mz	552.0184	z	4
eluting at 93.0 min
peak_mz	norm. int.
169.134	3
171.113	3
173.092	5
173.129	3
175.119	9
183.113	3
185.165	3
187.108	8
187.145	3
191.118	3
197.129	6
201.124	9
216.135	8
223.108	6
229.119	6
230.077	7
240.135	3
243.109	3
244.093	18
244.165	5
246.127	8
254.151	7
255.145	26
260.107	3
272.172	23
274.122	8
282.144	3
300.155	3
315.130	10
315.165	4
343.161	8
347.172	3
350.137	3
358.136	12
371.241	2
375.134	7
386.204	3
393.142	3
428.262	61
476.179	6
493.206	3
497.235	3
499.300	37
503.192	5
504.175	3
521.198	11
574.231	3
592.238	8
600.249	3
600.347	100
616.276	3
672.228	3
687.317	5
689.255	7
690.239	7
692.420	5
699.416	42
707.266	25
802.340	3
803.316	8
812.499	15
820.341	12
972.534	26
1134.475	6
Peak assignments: 169.134: VP-CO internal, 173.092: TA internal, 173.129: VT-CO internal, 175.119: y1, 183.113: VT-H2O internal, 197.129: VP internal, 201.124: VT internal, 229.119: DI internal, 230.077: ND internal, 243.109: b3, 244.093: GAD internal, 246.127: C[Carbamidomethyl]I-CO internal, 254.151: GVP internal, 255.145: y2-NH3, 260.107: VC[Carbamidomethyl] internal, 272.172: y2, 274.122: C[Carbamidomethyl]I internal, 300.155: ADI internal, 315.130: AGAD internal, 343.161: GADV internal, 350.137: DYA internal, 358.136: b4, 371.241: y3, 375.134: DVC[Carbamidomethyl] internal, 393.142: NDY internal, 428.262: y4, 493.206: a5, 499.300: y5, 503.192: b5-H2O, 504.175: b5-NH3, 521.198: b5, 574.231: b6-H2O, 592.238: b6, 600.347: y6, 689.255: b7-H2O, 690.239: b7-NH3, 699.416: y7, 707.266: b7, 802.340: b8-H2O, 803.316: b8-NH3, 812.499: y8, 820.341: b8, 972.534: y9, 1134.475: b12
Putative peptide: GANDYADIAGADVC[Carbamidomethyl]IVTAGVPR
Match probability: 0.99
Modifications: carbamidomethylation on C14
Theoretical neutral mass: 2204.0532 Da
Precursor mass error: -3.9 ppm
Matched intensity: 87%
Cleavages seen: 16 of 21
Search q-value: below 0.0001
Protein: Malate dehydrogenase (mdh, A1AZH9)
Measured neutral mass: 2204.044 Da

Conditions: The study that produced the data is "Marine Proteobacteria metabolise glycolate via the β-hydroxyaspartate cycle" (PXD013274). The sample was taken from Paracoccus denitrificans PD1222. Digestion of the proteins employed trypsin. Analysis was carried out on Q Exactive.